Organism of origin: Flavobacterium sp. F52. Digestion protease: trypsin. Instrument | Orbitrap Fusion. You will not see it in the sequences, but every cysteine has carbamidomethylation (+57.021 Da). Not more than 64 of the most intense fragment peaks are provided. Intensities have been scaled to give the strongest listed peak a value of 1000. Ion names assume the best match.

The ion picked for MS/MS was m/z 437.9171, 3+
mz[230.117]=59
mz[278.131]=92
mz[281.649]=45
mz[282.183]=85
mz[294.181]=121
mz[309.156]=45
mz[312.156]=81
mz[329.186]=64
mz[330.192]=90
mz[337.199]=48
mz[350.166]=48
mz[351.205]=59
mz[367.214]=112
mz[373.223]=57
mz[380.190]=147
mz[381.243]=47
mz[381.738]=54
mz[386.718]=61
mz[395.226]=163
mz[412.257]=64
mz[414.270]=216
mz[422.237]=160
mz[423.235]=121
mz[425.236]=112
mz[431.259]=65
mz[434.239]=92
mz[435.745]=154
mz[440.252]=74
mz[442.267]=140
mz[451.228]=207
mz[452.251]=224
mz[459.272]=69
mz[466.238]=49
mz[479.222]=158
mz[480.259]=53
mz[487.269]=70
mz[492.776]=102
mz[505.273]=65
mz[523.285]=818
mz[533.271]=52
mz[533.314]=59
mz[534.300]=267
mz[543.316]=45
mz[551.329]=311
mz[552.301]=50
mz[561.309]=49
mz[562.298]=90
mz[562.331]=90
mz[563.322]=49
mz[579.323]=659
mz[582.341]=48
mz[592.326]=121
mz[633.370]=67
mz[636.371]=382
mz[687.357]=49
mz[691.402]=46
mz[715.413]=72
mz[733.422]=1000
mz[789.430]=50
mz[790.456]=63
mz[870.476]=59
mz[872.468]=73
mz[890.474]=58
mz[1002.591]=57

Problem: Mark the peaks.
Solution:
281.649 b5-NH3²⁺
282.183 int. PIA
294.181 y2
312.156 b3-NH3
329.186 b3
367.214 y7²⁺
380.190 int. EIH
386.718 b7-NH3²⁺
395.226 y3
414.270 a4
422.237 b8-NH3²⁺
425.236 b4-NH3
434.239 y4-H2O
435.745 y8²⁺
440.252 int. PIAGT
442.267 b4
451.228 int. AEIH
452.251 y4
459.272 b9²⁺
505.273 y5-H2O
523.285 y5
551.329 a5
561.309 b5-H2O
562.298 b5-NH3
579.323 b5
592.326 y11²⁺
636.371 y6
715.413 y7-H2O
733.422 y7
870.476 y8

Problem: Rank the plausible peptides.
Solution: KAEIHPIAGTFK 99%

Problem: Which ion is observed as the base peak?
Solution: The m/z 733.422 peak is y7, meaning the last 7 residues (PIAGTFK), charge 1+.

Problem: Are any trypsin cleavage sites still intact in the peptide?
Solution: 1, C-terminal to K1.